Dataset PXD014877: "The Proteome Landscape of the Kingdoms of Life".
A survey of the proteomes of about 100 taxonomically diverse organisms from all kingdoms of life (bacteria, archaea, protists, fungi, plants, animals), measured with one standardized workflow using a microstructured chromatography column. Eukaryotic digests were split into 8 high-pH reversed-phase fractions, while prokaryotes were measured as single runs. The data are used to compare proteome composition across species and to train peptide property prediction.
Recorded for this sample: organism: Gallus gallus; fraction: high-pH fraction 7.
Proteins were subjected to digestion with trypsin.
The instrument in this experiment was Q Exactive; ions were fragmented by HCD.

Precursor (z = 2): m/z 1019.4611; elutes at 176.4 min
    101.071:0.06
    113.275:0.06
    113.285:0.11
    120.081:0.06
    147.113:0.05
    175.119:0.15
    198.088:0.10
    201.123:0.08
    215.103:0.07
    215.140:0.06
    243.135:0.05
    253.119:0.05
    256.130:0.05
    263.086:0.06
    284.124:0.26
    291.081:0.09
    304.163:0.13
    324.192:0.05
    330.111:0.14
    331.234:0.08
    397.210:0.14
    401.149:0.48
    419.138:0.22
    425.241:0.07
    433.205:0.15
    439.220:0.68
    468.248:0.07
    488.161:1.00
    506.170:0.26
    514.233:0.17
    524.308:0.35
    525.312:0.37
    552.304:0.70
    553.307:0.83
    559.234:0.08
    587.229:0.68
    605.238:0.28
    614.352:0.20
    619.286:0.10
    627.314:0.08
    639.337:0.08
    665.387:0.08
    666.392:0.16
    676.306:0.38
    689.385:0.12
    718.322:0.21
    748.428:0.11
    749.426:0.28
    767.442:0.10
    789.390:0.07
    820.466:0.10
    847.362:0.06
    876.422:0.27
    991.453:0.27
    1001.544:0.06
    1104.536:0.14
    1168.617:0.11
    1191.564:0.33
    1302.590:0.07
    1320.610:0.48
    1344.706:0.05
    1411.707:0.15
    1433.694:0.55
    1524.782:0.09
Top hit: C[Pyro-carbamidomethyl]FQSVIESLDSLGWEER
Estimated confidence: 75%
Observed mass: 2036.908 Da
Fragment matches: 175.119 is y1 +R | 304.163 is y2 +E | 433.205 is y3 +E | 619.286 is y4 +W | 676.306 is y5 +G | 789.390 is y6 +L | 876.422 is y7 +S | 991.453 is y8 +D | 1104.536 is y9 +L | 1191.564 is y10 +S | 1320.610 is y11 +E | 1433.694 is y12 +I | 291.081 is b2 +C[Pyro-carbamidomethyl]F | 419.138 is b3 +Q | 506.170 is b4 +S | 605.238 is b5 +V | 718.322 is b6 +I | 847.362 is b7 +E | 1302.590 is y11-H2O | 488.161 is b4-H2O | 587.229 is b5-H2O | 263.086 is a2 | 201.123 is internal SL | 215.140 is internal IE-CO | 243.135 is internal IE | 101.071 is imm(Q) | 120.081 is imm(F)